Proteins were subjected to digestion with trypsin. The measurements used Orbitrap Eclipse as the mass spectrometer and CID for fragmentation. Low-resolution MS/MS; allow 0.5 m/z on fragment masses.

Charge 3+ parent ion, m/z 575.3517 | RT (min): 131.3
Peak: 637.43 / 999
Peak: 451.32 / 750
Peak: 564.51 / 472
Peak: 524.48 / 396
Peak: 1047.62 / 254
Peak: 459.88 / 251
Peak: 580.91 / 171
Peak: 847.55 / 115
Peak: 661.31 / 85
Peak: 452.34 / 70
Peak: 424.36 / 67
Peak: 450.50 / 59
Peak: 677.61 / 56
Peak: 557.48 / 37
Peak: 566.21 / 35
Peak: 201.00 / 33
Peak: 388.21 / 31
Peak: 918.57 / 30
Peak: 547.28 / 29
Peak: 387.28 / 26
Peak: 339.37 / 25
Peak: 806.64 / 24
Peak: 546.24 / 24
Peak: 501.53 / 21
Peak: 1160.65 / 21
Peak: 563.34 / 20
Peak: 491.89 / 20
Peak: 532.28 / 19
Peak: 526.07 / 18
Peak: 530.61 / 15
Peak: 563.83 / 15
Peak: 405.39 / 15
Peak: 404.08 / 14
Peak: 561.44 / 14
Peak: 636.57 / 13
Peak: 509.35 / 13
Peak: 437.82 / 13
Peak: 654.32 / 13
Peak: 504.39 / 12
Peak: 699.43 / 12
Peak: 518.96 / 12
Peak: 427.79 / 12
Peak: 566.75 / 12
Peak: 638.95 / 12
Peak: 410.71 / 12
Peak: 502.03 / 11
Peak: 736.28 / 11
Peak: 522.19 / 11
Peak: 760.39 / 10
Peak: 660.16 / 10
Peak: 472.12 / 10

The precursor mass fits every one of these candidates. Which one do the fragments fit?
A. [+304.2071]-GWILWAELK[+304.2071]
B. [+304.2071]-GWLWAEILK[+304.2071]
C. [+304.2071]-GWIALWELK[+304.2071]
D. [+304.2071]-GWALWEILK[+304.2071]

B, i.e. [+304.2071]-GWLWAEILK[+304.2071].

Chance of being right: 0.99
Peak labels:
  339.37 y3²⁺
  424.36 b4²⁺
  451.32 y1
  452.34 y1 M+1
  459.88 b5²⁺
  524.48 b6²⁺
  547.28 y2-NH3
  564.51 y2
  580.91 b7²⁺
  637.43 b8²⁺
  661.31 b3
  677.61 y3
  806.64 y4
  847.55 b4
  918.57 b5
  1047.62 b6
  1160.65 b7